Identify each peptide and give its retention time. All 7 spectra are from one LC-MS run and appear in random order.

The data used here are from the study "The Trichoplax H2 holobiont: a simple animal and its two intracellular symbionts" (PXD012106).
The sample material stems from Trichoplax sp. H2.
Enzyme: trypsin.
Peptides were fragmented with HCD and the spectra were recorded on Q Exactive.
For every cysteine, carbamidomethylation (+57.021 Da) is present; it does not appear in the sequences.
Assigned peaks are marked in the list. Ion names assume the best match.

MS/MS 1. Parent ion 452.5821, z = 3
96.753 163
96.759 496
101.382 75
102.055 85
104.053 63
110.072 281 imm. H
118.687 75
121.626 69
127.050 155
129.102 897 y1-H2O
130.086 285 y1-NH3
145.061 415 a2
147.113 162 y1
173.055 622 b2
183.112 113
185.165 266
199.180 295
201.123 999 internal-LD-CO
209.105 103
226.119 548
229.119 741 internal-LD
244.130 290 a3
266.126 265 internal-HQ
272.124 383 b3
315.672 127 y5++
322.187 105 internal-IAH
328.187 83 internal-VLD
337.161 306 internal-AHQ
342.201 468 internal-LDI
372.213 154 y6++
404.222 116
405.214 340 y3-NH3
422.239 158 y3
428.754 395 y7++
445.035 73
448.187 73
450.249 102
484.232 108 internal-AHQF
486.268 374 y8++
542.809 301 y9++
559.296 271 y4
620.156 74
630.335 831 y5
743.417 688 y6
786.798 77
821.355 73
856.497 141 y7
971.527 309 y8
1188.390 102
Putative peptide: DGVLDIIAHQFK (0.99)
Retention time: 379.3 min

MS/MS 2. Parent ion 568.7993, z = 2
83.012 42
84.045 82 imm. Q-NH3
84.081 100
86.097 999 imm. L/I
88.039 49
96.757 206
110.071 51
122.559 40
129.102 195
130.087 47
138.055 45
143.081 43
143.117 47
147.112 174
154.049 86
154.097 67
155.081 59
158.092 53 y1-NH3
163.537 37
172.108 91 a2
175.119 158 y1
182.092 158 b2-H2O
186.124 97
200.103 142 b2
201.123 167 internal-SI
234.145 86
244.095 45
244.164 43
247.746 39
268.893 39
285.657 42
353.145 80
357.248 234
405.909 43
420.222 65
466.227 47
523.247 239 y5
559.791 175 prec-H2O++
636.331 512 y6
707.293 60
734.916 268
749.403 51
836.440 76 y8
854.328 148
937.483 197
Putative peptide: QATSILSSSSR (0.99)
Retention time: 72.6 min

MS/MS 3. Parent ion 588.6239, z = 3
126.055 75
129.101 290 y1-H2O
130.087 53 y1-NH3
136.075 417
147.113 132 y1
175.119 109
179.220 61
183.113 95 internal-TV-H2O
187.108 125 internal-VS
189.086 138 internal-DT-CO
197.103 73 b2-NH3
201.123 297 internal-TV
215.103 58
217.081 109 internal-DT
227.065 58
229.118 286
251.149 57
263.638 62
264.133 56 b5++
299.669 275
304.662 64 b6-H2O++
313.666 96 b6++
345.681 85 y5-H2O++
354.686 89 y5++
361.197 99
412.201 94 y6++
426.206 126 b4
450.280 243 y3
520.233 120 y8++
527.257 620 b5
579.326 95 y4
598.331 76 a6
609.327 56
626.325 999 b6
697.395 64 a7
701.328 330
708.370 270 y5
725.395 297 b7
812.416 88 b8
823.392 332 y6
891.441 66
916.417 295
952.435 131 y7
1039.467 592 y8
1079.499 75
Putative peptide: GRPDTVVSEDEEFRK (0.99)
Retention time: 75.7 min

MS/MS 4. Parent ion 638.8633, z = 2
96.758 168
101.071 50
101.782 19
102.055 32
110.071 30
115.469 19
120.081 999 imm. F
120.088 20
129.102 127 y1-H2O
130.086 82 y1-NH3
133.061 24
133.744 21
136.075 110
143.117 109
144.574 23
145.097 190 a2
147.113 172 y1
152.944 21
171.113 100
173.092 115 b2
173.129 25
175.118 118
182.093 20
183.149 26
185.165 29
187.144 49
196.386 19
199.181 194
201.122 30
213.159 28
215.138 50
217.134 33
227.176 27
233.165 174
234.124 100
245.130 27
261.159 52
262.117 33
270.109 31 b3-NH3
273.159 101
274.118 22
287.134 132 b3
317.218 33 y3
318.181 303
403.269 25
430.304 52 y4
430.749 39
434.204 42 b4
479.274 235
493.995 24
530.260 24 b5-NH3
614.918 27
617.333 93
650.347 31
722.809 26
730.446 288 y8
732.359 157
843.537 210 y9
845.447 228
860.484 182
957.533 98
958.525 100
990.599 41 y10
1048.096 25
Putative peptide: TANFLGSGVLGLK (0.90)
Looks chimeric with: GLFIIDGNGTLR (2+, m/z 638.36): 171.113: b2, 175.118: y1, 318.181: b3, 617.333: y6, 732.359: y7, 845.447: y8
Retention time: 253.8 min

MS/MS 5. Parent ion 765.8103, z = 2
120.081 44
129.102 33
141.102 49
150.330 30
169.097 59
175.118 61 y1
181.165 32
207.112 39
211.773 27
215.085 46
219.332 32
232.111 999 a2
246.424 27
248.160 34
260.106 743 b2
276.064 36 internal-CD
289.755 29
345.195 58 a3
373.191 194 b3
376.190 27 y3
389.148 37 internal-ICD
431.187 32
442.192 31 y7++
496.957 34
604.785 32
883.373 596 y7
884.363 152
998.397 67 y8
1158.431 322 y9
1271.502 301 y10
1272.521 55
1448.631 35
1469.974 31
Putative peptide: CVICDPSYCSNR (0.99)
Retention time: 105.9 min

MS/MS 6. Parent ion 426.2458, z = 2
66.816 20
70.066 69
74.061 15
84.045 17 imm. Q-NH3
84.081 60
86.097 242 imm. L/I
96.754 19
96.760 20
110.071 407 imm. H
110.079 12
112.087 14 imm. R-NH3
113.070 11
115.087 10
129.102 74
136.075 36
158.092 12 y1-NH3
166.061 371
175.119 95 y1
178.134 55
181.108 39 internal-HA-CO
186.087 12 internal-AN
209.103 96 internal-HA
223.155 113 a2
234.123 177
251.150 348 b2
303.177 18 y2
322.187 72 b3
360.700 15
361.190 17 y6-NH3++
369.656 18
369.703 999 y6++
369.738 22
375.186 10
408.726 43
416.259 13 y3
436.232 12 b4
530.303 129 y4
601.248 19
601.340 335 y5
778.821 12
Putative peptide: IHANLQR (0.99)
Retention time: 41.1 min

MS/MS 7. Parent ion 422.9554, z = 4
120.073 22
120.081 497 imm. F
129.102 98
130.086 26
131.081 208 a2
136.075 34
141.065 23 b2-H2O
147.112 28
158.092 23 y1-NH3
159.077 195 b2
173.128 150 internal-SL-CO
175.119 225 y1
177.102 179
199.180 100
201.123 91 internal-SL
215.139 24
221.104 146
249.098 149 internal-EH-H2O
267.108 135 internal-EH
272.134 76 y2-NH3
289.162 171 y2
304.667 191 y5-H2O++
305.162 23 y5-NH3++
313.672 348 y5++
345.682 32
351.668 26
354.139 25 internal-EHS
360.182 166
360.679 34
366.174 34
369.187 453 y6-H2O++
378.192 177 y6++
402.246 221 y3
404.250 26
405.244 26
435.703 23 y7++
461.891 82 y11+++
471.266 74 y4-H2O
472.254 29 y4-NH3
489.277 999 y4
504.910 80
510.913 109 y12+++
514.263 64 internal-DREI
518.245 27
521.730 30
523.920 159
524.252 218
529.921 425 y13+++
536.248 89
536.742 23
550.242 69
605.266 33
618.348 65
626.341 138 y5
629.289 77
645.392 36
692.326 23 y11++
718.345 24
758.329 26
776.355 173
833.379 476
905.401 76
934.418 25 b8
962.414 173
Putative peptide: TGFDREIDEHSLNR (0.99)
Retention time: 97.7 min